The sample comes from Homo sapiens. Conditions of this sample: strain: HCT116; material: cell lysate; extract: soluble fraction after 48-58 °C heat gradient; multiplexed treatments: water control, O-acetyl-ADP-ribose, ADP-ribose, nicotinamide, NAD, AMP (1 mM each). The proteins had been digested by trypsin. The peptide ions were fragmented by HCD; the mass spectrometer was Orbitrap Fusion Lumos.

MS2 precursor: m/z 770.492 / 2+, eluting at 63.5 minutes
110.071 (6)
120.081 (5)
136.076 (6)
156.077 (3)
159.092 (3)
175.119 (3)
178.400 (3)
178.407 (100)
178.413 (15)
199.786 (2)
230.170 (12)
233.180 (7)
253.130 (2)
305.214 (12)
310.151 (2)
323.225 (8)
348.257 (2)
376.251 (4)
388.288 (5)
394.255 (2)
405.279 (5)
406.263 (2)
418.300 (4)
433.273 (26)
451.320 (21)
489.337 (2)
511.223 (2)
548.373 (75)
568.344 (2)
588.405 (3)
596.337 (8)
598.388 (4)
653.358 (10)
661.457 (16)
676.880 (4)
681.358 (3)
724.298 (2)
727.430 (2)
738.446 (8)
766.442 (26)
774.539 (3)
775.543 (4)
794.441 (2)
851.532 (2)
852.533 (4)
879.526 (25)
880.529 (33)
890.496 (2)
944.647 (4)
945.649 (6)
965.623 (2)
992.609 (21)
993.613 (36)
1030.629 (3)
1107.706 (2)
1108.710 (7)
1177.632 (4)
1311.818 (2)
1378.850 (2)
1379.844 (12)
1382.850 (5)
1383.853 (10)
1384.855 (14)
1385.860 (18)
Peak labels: 451.320: y1 | 548.373: y2 | 661.457: y3 | 774.539: y4 | 944.647: y6 | 1107.706: y7 | 433.273: b1 | 596.337: b2 | 653.358: b3 | 766.442: b4 | 879.526: b5 | 992.609: b6 | 405.279: a1 | 568.344: a2 | 738.446: a4 | 851.532: a5 | 136.076: immonium Y | 305.214: intact tag
Possible identities:
#1 (tmtpro)-QYGLILPK(tmtpro) | 99%
PTMs: a TMTpro tag on the N-terminus and a TMTpro tag on K8
Chemical formula: C61[13C]14H124N12[15N]4O17
Monoisotopic mass: 1538.9681 Da
Explained intensity: 42%
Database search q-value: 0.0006
Protein match: Nuclear speckle splicing regulatory protein 1 (NSRP1, Q9H0G5)
Location: 7-14
Neutral mass: 1538.969 Da
Order taken from the database: none